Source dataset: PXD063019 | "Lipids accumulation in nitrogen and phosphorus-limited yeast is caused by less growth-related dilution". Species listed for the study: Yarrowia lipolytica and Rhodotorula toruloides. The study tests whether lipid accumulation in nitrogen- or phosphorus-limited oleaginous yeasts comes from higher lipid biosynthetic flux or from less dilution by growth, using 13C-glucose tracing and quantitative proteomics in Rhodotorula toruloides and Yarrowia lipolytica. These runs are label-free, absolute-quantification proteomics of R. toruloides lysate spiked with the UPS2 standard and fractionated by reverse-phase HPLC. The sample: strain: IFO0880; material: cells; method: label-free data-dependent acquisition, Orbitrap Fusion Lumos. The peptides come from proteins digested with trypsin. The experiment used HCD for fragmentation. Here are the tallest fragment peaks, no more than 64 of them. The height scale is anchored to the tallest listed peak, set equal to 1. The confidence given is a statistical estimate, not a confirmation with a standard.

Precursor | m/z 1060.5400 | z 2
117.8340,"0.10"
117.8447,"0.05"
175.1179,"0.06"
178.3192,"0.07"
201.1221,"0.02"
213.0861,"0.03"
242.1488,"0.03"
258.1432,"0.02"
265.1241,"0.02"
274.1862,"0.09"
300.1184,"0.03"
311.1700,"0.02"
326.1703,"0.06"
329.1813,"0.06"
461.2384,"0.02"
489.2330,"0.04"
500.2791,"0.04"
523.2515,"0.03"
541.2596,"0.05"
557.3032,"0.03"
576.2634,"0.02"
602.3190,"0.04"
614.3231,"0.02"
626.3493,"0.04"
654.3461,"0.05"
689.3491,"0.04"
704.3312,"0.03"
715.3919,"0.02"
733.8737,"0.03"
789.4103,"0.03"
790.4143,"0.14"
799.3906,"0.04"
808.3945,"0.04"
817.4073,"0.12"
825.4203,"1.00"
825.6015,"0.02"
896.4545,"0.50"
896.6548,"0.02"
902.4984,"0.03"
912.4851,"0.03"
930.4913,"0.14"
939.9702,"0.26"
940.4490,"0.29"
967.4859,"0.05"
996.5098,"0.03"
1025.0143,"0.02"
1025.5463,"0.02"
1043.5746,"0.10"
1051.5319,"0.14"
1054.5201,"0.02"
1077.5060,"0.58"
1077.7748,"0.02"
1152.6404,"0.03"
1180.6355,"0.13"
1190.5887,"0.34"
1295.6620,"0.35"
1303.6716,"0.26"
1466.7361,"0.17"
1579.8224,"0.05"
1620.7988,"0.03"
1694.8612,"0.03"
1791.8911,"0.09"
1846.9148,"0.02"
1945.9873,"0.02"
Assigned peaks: 175.1179 y1+; 274.1862 y2+; 500.2791 y4+; 557.3032 y5+; 614.3231 y6+; 825.4203 y8+; 940.4490 y9+; 1077.5060 y10+; 1190.5887 y11+; 1303.6716 y12+; 1466.7361 y13+; 733.8737 y13++; 1579.8224 y14+; 790.4143 y14++; 1694.8612 y15+; 1791.8911 y16+; 896.4545 y16++; 939.9702 y17++; 996.5098 y18++; 1025.0143 y19++; 242.1488 b3+; 329.1813 b4+; 541.2596 b6+; 654.3461 b7+; 817.4073 b8+; 930.4913 b9+; 1043.5746 b10+; 1180.6355 b11+; 1295.6620 b12+; 1620.7988 b16+; 808.3945 y8-NH3+; 311.1700 b4-H2O+; 523.2515 b6-H2O+; 799.3906 b8-H2O+; 912.4851 b9-H2O+; 626.3493 a7+; 789.4103 a8+; 902.4984 a9+; 1152.6404 a11+; 1051.5319 precursor-H2O++; 201.1221 internal IS; 213.0861 internal PD; 258.1432 internal GIS; 300.1184 internal SPD; 326.1703 internal PDL; 489.2330 internal PDLY; 602.3190 internal PDLYL
Best candidate: AGISPDLYLIHDPNGGPEVR
Chance of being right: 99%
Theoretical neutral mass: 2119.0698 Da; Precursor mass error: -2.1 ppm; Backbone bonds with an ion: 17 of 19; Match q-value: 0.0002; Measured neutral mass: 2119.065 Da; Stretches of unproven order: P13-N14, P17-E18